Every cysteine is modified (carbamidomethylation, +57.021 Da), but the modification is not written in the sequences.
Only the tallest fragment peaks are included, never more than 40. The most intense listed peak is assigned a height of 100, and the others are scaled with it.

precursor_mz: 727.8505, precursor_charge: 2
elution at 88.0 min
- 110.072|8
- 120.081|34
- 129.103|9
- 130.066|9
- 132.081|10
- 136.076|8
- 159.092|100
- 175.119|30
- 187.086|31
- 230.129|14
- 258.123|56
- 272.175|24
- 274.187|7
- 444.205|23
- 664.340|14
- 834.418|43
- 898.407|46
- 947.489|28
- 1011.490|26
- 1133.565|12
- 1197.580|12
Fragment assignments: y1 +R at 175.119, y2 +V at 274.187, y6 at 664.340, y8 +SM(ox) at 898.407, y9 +L at 1011.490, y10 +W at 1197.580, b2 +AW at 258.123, b3 +W at 444.205, y9-64 at 947.489, y10-64 at 1133.565, a2 at 230.129, imm. F at 120.081, imm. W at 159.092
Proposed sequence: AWWLSM(ox)GEGFVR
Conf.: 0.99
Modifications: oxidation on M6
Error: +3.6 ppm
Explained intensity: 74%
Bonds covered: 6 of 11
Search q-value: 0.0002
Neutral mass: 1453.686 Da
Residues the ladder does not order: A1-W2, S5-M6, G7-F10

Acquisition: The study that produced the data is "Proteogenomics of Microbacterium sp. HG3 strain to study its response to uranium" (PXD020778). Sample source (organism): Microbacterium sp. Conditions of this sample: strain: HG3. Digest: trypsin. Instrument of acquisition: Q Exactive HF.